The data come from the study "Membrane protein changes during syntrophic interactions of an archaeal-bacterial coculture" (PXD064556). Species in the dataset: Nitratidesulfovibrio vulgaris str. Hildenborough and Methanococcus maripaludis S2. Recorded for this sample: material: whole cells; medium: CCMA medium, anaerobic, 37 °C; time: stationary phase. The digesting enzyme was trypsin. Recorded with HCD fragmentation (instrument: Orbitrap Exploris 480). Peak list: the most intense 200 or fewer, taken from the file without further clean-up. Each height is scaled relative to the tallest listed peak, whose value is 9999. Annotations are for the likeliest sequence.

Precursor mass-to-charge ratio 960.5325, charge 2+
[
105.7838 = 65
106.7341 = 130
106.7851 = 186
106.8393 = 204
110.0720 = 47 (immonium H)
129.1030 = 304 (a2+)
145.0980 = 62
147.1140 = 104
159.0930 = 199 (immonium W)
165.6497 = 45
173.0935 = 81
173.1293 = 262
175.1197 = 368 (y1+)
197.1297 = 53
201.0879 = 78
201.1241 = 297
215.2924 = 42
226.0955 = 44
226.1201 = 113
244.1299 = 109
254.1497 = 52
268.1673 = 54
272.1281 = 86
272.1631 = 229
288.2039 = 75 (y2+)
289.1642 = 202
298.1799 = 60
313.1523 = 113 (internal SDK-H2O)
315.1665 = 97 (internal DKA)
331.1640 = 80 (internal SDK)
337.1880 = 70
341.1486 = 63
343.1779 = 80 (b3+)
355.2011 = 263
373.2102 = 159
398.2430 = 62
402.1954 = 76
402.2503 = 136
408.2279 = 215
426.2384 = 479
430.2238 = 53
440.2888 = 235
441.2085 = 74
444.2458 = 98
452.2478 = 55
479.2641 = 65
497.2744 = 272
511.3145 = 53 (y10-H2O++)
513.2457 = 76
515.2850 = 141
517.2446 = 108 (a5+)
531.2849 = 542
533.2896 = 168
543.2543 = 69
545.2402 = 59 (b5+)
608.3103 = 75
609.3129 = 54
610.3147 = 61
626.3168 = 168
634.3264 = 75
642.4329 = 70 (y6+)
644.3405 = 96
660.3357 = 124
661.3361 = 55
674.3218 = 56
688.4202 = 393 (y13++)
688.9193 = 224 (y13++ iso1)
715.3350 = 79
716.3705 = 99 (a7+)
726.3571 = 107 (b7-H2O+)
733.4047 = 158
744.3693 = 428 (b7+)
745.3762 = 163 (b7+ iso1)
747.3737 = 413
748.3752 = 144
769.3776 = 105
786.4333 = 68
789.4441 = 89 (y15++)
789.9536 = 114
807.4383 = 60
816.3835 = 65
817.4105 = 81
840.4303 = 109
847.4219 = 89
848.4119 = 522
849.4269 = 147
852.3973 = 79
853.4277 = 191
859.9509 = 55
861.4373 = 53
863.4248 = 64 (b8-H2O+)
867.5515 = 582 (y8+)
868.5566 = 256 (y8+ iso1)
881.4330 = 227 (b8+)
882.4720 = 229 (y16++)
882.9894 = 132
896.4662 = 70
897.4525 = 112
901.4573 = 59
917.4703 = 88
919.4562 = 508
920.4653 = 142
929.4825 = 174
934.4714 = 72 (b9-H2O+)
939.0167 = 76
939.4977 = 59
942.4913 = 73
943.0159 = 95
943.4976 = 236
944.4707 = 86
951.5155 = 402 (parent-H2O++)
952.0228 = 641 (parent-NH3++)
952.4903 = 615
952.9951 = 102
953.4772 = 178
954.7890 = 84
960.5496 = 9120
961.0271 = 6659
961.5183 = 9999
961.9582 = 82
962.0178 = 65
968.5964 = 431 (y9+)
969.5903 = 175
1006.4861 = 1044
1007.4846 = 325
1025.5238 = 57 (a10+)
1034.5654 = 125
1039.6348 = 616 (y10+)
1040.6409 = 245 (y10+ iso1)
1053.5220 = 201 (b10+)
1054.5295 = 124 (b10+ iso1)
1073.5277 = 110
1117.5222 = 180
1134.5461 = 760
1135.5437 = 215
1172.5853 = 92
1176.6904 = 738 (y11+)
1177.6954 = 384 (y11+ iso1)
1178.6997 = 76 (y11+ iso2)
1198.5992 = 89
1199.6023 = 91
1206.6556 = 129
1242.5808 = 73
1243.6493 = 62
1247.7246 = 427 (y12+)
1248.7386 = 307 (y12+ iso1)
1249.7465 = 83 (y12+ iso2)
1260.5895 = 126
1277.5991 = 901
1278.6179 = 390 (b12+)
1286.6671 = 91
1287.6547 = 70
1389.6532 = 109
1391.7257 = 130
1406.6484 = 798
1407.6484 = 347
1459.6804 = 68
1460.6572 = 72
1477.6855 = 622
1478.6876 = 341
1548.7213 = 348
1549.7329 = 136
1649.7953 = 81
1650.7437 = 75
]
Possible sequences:
  GVWSDKAHATPQGVVVLR (prob. 99%)
Modifications: none | Formula: C86H138N26O24 | Calculated monoisotopic mass: 1919.0377 Da | Mass error: +6.6 ppm | Share of listed intensity explained: 17% | Cleavages seen: 11 of 17 | Order taken from the database: G1-V2, S4-D5, P11-Q12, G13-V16